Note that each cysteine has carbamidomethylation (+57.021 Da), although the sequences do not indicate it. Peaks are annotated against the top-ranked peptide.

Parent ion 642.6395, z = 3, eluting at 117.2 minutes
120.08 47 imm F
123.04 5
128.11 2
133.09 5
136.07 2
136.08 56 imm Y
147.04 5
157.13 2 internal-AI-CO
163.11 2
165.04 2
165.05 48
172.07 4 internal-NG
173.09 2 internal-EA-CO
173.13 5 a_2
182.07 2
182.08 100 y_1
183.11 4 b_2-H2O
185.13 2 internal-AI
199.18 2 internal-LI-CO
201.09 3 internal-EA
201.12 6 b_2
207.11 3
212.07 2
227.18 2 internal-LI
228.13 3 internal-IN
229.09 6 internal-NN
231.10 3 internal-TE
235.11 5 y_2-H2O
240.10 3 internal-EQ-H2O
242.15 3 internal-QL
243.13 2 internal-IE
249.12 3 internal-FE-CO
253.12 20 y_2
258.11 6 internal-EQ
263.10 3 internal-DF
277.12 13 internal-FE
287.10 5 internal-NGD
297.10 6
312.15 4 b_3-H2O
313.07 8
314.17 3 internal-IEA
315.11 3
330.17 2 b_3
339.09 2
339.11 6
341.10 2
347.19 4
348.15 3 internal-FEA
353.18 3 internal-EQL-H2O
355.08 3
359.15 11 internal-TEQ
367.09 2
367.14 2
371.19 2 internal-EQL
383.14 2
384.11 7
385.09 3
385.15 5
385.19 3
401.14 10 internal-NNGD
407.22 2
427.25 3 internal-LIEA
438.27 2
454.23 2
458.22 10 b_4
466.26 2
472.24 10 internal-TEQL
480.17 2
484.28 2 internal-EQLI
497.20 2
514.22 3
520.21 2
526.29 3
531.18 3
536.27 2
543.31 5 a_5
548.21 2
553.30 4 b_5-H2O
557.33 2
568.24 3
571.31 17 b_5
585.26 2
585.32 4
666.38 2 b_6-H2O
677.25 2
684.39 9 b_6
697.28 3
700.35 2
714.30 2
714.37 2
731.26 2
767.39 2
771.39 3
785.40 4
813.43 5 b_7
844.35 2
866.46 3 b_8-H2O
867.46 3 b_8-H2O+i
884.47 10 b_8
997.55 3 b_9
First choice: VTEQLIEAINNGDFEAY (99%)
Modified residues: none
Formula: C85H128N20O31
Theoretical neutral mass: 1924.9054 Da
Cleavages seen: 10 of 16
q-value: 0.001
Protein: Calcium/calmodulin-dependent protein kinase type II subunit delta (CAMK2D, Q13557)
Location: 353-369
Species: Homo sapiens
Observed mass: 1924.897 Da
Termini: one end was not made by the enzyme

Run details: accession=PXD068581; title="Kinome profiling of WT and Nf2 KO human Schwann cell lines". The specimen is from Homo sapiens. Recorded for this sample: strain: hTERT ipn02.3 2lambda Schwann cell line; material: cultured Schwann cells; genotype: NF2 knockout; clone: NF2 knockout clone 3; medium: DMEM with 10% fetal bovine serum; extract: multiplexed kinase inhibitor bead (MIB) enrichment. Proteolytic enzyme: trypsin. MS2 spectra: HCD, acquired on Q Exactive HF.